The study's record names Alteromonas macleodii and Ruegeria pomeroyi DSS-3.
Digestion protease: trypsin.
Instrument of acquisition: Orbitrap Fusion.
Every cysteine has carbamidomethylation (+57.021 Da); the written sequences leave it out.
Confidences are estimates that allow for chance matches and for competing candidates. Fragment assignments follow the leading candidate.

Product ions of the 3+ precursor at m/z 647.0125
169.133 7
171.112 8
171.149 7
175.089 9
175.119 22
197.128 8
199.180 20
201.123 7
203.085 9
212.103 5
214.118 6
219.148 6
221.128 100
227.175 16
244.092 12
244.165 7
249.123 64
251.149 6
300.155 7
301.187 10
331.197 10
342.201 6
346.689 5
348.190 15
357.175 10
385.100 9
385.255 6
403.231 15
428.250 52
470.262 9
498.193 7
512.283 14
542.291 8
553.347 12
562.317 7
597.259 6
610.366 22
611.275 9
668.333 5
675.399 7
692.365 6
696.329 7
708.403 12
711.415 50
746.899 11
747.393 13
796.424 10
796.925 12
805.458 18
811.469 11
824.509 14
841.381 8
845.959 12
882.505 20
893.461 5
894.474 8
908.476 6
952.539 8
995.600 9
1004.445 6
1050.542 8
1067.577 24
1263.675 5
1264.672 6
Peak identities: 331.197: y(3) +PSK; 428.250: y(4) +P; 542.291: y(5) +N; 811.469: y(8) +GIV; 882.505: y(9) +A; 995.600: y(10) +I; 746.899: y(15)++; 796.424: y(16)++ +V; 845.959: y(17)++ +V; 249.123: b(2) +TF; 348.190: b(3) +V; 747.393: b(15)-H2O++; 221.128: a(2); 796.925: y(16)++ isotope
Match: TFVVSESGHIAGIVNPPSK
Confidence in the match: 0.99
Modified residues: none
Chemical formula: C87H139N23O27
Theoretical neutral mass: 1938.0211 Da
Precursor mass error: -2.8 ppm
Cleavages seen: 9 of 18
Neutral mass: 1938.016 Da
Apparently also in the isolation window: AVTHSDFTYLPPVPNPGK, 3+, precursor 647.33. Ions: 171.112: b(2); 301.187: y(3); 512.283: y(5); 611.275: b(6); 708.403: y(7); 805.458: y(8)